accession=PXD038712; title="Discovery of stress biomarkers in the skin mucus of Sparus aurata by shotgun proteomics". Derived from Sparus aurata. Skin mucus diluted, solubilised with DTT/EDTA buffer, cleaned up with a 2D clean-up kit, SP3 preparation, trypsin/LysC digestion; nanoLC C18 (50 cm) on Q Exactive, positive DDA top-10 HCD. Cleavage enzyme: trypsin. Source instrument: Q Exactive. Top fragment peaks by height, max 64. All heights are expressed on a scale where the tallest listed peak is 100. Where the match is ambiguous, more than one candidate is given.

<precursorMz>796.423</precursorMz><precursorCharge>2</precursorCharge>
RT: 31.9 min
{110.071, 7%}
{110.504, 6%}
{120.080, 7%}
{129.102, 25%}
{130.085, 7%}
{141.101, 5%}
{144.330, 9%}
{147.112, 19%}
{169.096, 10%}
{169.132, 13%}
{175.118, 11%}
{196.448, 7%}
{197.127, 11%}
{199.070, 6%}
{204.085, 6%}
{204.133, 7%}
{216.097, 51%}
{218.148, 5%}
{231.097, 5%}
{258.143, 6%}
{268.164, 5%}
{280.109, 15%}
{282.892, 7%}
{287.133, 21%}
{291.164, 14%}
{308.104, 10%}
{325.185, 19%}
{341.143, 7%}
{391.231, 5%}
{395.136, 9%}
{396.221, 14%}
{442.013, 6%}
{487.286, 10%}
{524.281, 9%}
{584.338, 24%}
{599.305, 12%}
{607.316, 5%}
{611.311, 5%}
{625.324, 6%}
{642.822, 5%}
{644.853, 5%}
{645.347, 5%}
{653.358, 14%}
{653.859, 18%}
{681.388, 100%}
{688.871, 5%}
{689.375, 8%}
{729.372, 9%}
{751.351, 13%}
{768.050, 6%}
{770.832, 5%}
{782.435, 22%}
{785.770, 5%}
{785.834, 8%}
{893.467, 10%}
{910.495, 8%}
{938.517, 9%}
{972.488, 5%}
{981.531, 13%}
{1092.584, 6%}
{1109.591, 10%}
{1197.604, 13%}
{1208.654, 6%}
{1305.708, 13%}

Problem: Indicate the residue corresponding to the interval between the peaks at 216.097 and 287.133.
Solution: gap=71.036; residue=alanine (A); residue mass=71.037

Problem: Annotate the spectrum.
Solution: 129.10 y1-H2O | 130.09 y1-NH3 | 141.10 internal-AP-CO | 147.11 y1 | 169.10 internal-AP | 169.13 internal-PV-CO | 197.13 internal-PV | 199.07 b2-NH3 | 204.13 y2 | 216.10 b2 | 268.16 internal-APV | 287.13 b3 | 291.16 y3 | 325.19 internal-PVQ | 391.23 internal-PPPV | 396.22 internal-QAPV | 487.29 y5 | 524.28 internal-PVQAQ | 584.34 y6 | 611.31 b6 | 625.32 internal-PVQAQT | 653.36 y13^2+ | 653.86 y13^2+ isotope | 681.39 y7 | 688.87 y14^2+ | 782.44 y8 | 893.47 y9-NH3 | 910.50 y9 | 981.53 y10 | 1109.59 y11 | 1208.65 y12 | 1305.71 y13

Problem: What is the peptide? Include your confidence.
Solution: SQAPVQAQTPPPVSGK (confident)

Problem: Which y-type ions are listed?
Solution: y1, y2, y3, y5, y6, y7, y8, y9, y10, y11, y12, y13 and y14.

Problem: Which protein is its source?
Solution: Kinectin 1 (KTN1, A0A671USX8), residues 203 to 218.